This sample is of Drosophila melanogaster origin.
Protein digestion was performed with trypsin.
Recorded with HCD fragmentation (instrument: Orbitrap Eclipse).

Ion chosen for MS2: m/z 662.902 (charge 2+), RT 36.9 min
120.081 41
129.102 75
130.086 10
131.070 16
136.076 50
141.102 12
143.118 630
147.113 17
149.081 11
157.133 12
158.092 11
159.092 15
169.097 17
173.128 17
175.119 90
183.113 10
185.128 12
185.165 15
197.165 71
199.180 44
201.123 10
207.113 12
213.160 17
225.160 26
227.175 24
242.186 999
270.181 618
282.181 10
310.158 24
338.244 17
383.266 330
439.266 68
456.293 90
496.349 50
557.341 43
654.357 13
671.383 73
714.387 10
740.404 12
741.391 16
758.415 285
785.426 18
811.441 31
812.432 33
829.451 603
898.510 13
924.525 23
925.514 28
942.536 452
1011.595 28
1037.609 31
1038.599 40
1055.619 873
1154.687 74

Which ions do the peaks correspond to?
y1 +R 175.119
y4 +PAL 456.293
y5 +T 557.341
y6 +N 671.383
y7 +S 758.415
y8 +A 829.451
y9 +I 942.536
y10 +L 1055.619
y11 +V 1154.687
b2 +(cam)-LV 270.181
b3 +L 383.266
b4 +I 496.349
y1-17 158.092
y4-17 439.266
y6-17 654.357
y7-18 740.404
y7-17 741.391
y8-18 811.441
y8-17 812.432
y9-18 924.525
y9-17 925.514
y10-17 1038.599
a1 143.118
a2 242.186
PA-28 internal 141.102
IA-28 internal 157.133
PA internal 169.097
IA internal 185.128
VL-28 internal 185.165
LI-28 internal 199.180
VL internal 213.160
LI internal 227.175
PAL internal 282.181

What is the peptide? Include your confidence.
(cam)-LVLIASNTPALR, probability 85% or something else, probability 15%

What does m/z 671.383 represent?
m/z 671.383, ion y6, the last 6 residues (NTPALR), charge 1+.

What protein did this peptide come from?
Large ribosomal subunit protein eL30 (B5RIJ9), residues 64 to 75; number of other genes with the same peptide: 1.